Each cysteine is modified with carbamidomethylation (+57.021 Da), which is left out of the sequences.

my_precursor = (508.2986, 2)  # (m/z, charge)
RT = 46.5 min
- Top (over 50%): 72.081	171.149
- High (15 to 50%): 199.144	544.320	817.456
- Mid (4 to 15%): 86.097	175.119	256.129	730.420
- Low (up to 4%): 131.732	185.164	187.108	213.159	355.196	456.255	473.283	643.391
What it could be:
1. VVSSVANALR 0.99
Molecular formula: C43H78N14O14 | Calculated monoisotopic mass: 1014.5822 Da | Mass error: +0.4 ppm | Explained intensity: 96% | Cleavages seen: 6 of 9 | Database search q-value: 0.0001 | Observed mass: 1014.583 Da | Residues the ladder does not order: N7-L9
Marked peaks: 72.081 V immonium | 86.097 L/I immonium | 171.149 a2 | 175.119 y1 | 187.108 int VS | 199.144 b2 | 355.196 b4-H2O | 456.255 y4-NH3 | 473.283 y4 | 544.320 y5 | 643.391 y6 | 730.420 y7 | 817.456 y8

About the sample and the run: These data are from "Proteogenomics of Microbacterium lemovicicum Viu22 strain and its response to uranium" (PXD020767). The sample was sourced from Microbacterium sp. LEw-1055. Sample conditions: strain: Viu22. The sample was digested using trypsin. MS instrument: Q Exactive HF.